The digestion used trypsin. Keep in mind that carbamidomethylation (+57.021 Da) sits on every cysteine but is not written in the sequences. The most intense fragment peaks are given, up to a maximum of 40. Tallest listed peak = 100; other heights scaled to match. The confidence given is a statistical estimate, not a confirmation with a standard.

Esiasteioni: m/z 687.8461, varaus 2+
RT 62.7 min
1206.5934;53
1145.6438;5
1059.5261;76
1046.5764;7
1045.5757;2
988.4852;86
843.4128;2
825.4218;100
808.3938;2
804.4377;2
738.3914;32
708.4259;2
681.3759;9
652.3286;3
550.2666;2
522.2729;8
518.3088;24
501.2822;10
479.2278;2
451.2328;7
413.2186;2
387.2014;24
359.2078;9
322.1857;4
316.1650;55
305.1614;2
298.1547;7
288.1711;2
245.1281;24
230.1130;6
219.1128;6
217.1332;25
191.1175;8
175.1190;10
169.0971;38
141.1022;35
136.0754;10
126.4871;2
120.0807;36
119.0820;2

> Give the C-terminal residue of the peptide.
R, arginine.

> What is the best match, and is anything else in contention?
APFAYSGYPVFR
Chance of being right: 99%
Also possible: nothing close

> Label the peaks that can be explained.
120.0807,immonium F
136.0754,immonium Y
141.1022,a2
169.0971,b2
175.1190,y1
191.1175,internal-FA-CO
217.1332,internal-PF-CO
219.1128,internal-FA
245.1281,internal-PF
288.1711,a3
298.1547,b3-H2O
305.1614,y2-NH3
316.1650,b3
322.1857,y2
359.2078,a4
387.2014,b4
413.2186,y7^2
479.2278,internal-PFAY
501.2822,y4-NH3
518.3088,y4
522.2729,a5
550.2666,b5
652.3286,y11^2
681.3759,y5
738.3914,y6
808.3938,y7-NH3
825.4218,y7
988.4852,y8
1059.5261,y9
1206.5934,y10

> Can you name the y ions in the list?
y1, y2, y4, y5, y6, y7, y8, y9, y10 and y11.

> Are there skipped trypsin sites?
Missed cleavages: none.

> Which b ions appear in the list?
b2, b3, b4 and b5.

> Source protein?
Rhamnogalacturonase A/B/Epimerase-like pectate lyase domain-containing protein (SMACR_03480, A0A8S8ZWV1), residues 31 to 42.